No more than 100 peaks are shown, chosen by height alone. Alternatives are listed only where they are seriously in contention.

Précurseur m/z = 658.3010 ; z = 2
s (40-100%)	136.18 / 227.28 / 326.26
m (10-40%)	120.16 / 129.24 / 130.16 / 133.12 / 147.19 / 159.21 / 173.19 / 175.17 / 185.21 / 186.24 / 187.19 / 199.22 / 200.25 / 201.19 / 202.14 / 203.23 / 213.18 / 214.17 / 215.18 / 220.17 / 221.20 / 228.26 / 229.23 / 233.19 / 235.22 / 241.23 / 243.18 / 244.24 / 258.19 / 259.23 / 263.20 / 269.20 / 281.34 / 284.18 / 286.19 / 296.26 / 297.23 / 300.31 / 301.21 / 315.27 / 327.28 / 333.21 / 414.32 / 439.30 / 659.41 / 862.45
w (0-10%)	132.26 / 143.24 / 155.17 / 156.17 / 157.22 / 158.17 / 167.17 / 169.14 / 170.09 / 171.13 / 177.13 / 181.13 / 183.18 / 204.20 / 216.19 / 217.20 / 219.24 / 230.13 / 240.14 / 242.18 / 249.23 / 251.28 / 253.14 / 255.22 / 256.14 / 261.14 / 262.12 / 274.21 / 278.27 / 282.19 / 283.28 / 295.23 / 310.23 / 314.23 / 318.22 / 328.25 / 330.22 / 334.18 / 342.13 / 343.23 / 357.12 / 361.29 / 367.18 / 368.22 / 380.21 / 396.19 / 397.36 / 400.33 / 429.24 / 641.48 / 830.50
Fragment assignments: 147.19 -> y1 +K | 367.18 -> y3 +YG | 286.19 -> b2 +WV | 258.19 -> a2 | 120.16 -> imm. F | 136.18 -> imm. Y
What it could be:
- WVEEGFSNYGK	probable
PTMs: none
Calculated monoisotopic mass: 1314.5881 Da
Share of listed intensity explained: 9%
Cleavages seen: 3 of 10
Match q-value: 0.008
Organism: Apis mellifera
Measured neutral mass: 1314.587 Da
Order taken from the database: W1-V2, E3-N8, Y9-G10

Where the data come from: The biological material was derived from Apis mellifera. Conditions of this sample: material: hemocytes; extract: cell-surface tryptic shaving peptides. Cleavage enzyme: trypsin. Acquisition: HCD on Orbitrap Exploris 240. Fragment masses are of low resolution, good to about 0.5 m/z.